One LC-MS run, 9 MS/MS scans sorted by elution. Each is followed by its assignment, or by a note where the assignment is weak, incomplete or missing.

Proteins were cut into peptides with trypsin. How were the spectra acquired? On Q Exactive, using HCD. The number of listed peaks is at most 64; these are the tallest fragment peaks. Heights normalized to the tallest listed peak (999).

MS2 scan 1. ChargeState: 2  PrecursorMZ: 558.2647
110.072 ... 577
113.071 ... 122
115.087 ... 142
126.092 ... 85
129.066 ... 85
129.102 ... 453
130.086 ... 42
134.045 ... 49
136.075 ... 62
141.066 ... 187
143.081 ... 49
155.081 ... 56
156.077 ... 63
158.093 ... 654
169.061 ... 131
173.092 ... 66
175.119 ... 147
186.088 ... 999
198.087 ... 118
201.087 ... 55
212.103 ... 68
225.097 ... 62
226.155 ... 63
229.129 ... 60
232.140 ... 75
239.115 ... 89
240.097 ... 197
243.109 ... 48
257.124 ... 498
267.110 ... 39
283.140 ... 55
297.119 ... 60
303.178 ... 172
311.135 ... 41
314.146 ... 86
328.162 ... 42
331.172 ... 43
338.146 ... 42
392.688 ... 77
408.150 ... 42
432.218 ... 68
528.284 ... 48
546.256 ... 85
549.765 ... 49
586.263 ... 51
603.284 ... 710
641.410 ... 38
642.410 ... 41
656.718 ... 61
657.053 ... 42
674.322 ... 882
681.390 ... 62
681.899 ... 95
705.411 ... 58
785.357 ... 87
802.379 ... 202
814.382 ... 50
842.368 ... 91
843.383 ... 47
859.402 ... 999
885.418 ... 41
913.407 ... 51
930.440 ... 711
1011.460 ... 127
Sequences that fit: {"QYRPQ[+0.9840]AGGTH": "30%"}
Matched peaks: 110.072: immonium H; 136.075: immonium Y; 156.077: y1; 186.088: internal AGG; 239.115: y2-H2O; 257.124: y2; 314.146: y3; 392.688: b7-H2O^2; 674.322: b5; 785.357: b7-NH3; 802.379: b7; 842.368: b8-NH3; 859.402: b8

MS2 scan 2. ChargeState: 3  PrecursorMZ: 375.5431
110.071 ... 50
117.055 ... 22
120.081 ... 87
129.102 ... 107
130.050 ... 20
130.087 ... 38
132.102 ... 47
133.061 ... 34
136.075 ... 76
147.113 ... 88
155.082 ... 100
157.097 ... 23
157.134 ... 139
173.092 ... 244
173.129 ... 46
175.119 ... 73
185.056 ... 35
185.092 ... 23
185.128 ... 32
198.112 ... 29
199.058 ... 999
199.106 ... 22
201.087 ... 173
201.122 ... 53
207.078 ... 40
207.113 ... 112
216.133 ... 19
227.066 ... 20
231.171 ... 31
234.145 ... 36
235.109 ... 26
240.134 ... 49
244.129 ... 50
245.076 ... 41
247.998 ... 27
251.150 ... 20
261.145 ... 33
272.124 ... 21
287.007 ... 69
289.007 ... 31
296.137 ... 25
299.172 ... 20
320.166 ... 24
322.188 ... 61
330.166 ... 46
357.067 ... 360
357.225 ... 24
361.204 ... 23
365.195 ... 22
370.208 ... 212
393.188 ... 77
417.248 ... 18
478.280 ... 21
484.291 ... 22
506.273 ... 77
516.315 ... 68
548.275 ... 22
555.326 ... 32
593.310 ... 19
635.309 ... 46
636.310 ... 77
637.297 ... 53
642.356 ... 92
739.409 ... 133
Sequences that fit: {"AEALPSAHISK with an M+1 precursor": "99%"}
Molecular formula: C49H82N14O16
Matched peaks: 110.071: immonium H; 129.102: y1-H2O; 130.087: y1-NH3; 147.113: y1; 173.092: a2; 201.087: b2; 216.133: y2-H2O; 234.145: y2; 244.129: a3; 272.124: b3; 296.137: internal SAH; 322.188: internal AHI; 361.204: y7-H2O^2; 370.208: y7^2; 393.188: internal PSAH; 484.291: y4; 506.273: internal PSAHI; 555.326: y5; 642.356: y6; 739.409: y7

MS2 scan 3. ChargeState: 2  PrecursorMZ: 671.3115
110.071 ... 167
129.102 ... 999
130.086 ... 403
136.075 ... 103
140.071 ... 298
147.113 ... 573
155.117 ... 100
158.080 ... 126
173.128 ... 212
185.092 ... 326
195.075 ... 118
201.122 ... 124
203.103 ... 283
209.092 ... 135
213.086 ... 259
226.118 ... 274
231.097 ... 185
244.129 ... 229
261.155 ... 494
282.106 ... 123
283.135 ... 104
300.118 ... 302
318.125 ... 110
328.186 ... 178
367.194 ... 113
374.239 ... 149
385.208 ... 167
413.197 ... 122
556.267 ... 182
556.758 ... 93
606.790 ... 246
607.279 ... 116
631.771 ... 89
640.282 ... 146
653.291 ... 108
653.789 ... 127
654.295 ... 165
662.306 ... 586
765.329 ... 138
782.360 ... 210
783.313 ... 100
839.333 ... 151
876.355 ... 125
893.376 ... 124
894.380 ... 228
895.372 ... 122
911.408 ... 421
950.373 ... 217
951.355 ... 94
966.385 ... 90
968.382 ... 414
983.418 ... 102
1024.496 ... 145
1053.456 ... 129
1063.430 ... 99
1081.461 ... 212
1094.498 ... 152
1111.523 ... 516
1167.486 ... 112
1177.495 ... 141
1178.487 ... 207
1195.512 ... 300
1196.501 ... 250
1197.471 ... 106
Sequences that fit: {"ETSIEQEELNK, carrying a sodium ion in place of a proton (+21.982 Da) at an undetermined site": "90%"}
Matched peaks: 129.102: y1-H2O; 130.086: y1-NH3; 147.113: y1; 173.128: internal SI-CO; 201.122: internal SI; 203.103: a2; 213.086: b2-H2O; 231.097: b2; 244.129: y2-NH3; 261.155: y2; 300.118: b3-H2O; 318.125: b3; 374.239: y3; 413.197: b4-H2O; 556.267: y9^2; 606.790: y10^2; 662.306: precursor-H2O^2; 765.329: y6-NH3; 782.360: y6; 839.333: b7; 894.380: y7-NH3; 911.408: y7; 950.373: b8-H2O; 951.355: b8-NH3; 968.382: b8; 1024.496: y8; 1081.461: b9; 1094.498: y9-NH3; 1111.523: y9; 1177.495: b10-H2O; 1178.487: b10-NH3; 1195.512: b10

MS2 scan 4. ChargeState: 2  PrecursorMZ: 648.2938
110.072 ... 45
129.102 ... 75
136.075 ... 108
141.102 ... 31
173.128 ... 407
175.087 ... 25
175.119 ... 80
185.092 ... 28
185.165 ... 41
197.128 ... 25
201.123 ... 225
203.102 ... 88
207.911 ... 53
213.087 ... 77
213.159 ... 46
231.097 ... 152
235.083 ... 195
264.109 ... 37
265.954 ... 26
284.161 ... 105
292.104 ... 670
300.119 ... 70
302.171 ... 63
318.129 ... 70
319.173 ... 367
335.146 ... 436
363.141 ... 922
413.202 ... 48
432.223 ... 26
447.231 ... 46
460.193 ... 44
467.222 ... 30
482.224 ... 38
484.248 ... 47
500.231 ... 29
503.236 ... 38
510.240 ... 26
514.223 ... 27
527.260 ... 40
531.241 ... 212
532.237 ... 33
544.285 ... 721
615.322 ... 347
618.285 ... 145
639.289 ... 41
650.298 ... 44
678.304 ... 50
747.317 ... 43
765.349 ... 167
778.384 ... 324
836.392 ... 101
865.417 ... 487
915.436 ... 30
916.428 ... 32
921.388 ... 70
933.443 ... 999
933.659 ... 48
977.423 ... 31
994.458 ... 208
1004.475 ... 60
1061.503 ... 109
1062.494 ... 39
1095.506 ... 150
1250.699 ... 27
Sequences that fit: {"HN[-17.0265]GAPAFSPDGSR": "75%"}
Matched peaks: 110.072: immonium H; 175.119: y1; 185.092: internal SP; 213.087: internal PD; 235.083: b2; 264.109: a3; 292.104: b3; 300.119: internal SPD; 319.173: y3; 335.146: a4; 363.141: b4; 460.193: b5; 467.222: y9^2; 514.223: y5-NH3; 618.285: y6; 639.289: precursor-H2O^2; 678.304: b7; 747.317: b8-H2O; 765.349: y7; 836.392: y8; 915.436: y9-H2O; 916.428: y9-NH3; 933.443: y9; 977.423: b10; 1004.475: y10; 1061.503: y11

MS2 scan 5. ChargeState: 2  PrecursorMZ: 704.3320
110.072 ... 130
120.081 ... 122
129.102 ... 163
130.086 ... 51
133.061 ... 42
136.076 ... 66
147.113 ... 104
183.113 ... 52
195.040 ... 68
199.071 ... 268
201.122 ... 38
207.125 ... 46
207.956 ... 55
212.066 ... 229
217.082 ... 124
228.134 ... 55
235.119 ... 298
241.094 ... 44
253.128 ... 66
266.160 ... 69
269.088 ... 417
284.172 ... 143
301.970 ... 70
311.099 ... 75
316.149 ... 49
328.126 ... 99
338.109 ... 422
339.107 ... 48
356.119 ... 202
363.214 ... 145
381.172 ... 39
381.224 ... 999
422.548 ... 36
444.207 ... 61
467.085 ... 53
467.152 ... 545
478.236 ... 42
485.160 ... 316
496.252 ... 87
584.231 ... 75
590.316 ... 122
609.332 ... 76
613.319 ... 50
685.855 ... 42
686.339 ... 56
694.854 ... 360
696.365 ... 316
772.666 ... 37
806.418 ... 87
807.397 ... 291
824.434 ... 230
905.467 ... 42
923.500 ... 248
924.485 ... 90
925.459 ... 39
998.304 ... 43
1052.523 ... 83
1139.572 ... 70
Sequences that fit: {"N[-17.0265]NGSEVQSLDPHK": "35%", "NN[-17.0265]GSEVQSLDPHK": "35%"}
These differ only in where the modification sits.
Matched peaks, assuming the first: 110.072: immonium H; 129.102: y1-H2O; 130.086: y1-NH3; 147.113: y1; 183.113: internal SL-H2O; 195.040: b2-NH3; 199.071: internal SE-H2O; 201.122: internal SL; 207.125: internal PH-CO; 212.066: b2; 217.082: internal SE; 228.134: internal VQ; 235.119: internal PH; 241.094: a3; 266.160: y2-H2O; 269.088: b3; 284.172: y2; 316.149: internal SEV; 328.126: a4; 338.109: b4-H2O; 356.119: b4; 363.214: y3-H2O; 381.224: y3; 444.207: internal SEVQ; 467.152: b5-H2O; 478.236: y4-H2O; 485.160: b5; 496.252: y4; 584.231: b6; 609.332: y5; 696.365: y6; 806.418: y7-H2O; 807.397: y7-NH3; 824.434: y7; 905.467: y8-H2O; 923.500: y8; 1052.523: y9; 1139.572: y10

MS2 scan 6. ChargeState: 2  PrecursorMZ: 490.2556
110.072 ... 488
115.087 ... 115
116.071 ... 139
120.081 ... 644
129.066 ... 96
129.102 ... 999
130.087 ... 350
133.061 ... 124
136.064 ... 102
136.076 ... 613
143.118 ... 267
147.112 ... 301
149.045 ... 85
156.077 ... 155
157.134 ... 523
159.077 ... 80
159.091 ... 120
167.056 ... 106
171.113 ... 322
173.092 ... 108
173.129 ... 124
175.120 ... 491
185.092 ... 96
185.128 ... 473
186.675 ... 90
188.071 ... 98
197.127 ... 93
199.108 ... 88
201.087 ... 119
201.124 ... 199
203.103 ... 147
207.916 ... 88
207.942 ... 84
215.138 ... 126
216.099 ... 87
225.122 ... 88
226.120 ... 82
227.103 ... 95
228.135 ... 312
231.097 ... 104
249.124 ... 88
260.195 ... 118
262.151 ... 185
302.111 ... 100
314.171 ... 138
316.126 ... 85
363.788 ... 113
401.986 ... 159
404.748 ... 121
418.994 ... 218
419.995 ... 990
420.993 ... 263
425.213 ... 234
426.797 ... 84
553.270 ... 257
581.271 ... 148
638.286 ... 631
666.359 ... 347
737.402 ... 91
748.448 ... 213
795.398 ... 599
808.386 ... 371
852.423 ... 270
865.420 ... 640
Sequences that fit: {"LGGLGNYER with an M+1 precursor": "99%"}
Molecular formula: C42H67N13O14
Matched peaks: 136.076: immonium Y; 143.118: a2; 171.113: b2; 175.120: y1; 228.135: b3; 581.271: y4; 638.286: y5; 808.386: y7; 865.420: y8

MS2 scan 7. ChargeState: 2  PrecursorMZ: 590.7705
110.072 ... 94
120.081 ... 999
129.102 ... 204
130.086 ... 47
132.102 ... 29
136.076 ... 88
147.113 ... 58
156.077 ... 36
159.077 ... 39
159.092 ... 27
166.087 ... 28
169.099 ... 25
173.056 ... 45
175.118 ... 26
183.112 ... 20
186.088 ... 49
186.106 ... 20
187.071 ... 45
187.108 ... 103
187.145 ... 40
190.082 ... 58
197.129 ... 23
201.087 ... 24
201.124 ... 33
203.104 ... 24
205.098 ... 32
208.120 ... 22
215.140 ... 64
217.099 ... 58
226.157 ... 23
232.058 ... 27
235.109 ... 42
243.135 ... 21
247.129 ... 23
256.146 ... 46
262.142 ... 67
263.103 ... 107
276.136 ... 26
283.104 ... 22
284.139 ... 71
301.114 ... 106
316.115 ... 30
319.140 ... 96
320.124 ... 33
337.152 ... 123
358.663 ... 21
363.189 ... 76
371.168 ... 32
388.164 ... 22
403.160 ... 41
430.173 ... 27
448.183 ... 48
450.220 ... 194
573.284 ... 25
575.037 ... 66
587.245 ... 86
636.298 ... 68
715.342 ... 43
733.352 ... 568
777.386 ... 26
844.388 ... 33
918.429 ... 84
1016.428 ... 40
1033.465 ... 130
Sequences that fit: {"FN[+0.9840]GQPWSTDK": "99%"}
Molecular formula: C53H73N13O18
Matched peaks: 120.081: immonium F; 129.102: y1-H2O; 130.086: y1-NH3; 147.113: y1; 159.092: immonium W; 173.056: internal N[+0.9840]G; 186.088: internal GQ; 235.109: a2; 256.146: internal PW-CO; 262.142: y2; 263.103: b2; 284.139: internal PW; 301.114: internal N[+0.9840]GQ; 320.124: b3; 358.663: y6-NH3^2; 363.189: y3; 430.173: b4-H2O; 448.183: b4; 450.220: y4; 587.245: internal PWSTD; 636.298: y5; 715.342: y6-H2O; 733.352: y6; 844.388: y7-NH3; 918.429: y8; 1033.465: y9

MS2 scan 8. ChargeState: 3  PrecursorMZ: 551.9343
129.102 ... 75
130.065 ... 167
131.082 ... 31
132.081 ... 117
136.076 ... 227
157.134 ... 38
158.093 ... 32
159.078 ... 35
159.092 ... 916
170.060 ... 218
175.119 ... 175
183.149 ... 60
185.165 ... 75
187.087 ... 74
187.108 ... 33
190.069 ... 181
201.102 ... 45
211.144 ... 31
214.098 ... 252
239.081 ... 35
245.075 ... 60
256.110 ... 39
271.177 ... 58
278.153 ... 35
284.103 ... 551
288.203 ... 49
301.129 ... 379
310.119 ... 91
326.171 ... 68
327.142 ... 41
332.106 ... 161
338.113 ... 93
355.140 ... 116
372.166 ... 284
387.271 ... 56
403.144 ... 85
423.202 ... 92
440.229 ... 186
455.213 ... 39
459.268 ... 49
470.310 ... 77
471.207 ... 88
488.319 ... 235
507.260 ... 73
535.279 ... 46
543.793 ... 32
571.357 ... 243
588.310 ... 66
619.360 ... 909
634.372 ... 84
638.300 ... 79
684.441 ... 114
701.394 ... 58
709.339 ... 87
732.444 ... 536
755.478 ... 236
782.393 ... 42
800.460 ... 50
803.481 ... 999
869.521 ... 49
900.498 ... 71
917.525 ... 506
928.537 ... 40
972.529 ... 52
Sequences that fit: {"LVDPIDEYAMTQMK": "70%"}
Matched peaks: 129.102: y1-H2O; 136.076: immonium Y; 185.165: a2; 278.153: y2; 507.260: y4; 638.300: y5; 709.339: y6; 782.393: b7

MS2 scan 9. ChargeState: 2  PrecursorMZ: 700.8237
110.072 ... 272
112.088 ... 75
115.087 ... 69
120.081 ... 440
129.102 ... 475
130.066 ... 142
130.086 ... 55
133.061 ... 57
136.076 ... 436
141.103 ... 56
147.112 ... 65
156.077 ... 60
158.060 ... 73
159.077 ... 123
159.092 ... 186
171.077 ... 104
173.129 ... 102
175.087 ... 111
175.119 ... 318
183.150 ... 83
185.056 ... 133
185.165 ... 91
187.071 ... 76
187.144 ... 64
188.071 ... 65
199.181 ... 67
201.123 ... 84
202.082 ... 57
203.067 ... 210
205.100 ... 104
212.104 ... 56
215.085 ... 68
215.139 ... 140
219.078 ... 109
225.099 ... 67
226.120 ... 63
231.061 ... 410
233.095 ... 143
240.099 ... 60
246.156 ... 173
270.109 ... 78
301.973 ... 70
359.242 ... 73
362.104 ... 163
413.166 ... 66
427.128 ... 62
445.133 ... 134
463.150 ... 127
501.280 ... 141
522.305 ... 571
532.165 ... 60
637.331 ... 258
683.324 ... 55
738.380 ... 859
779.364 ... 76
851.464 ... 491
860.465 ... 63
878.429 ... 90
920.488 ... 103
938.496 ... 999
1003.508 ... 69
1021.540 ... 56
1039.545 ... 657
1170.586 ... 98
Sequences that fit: {"DDMTSLTDYIAR": "99%"}
Molecular formula: C58H93N15O23S
Matched peaks: 112.088: immonium R-NH3; 136.076: immonium Y; 173.129: internal SL-CO; 175.119: y1; 187.144: internal LT-CO; 201.123: internal SL; 203.067: a2; 205.100: internal MT-CO; 215.085: internal MT-H2O; 215.139: internal LT; 231.061: b2; 233.095: internal MT; 246.156: y2; 359.242: y3; 362.104: b3; 463.150: b4; 522.305: y4; 637.331: y5; 738.380: y6; 851.464: y7; 920.488: y8-H2O; 938.496: y8; 1021.540: y9-H2O; 1039.545: y9; 1170.586: y10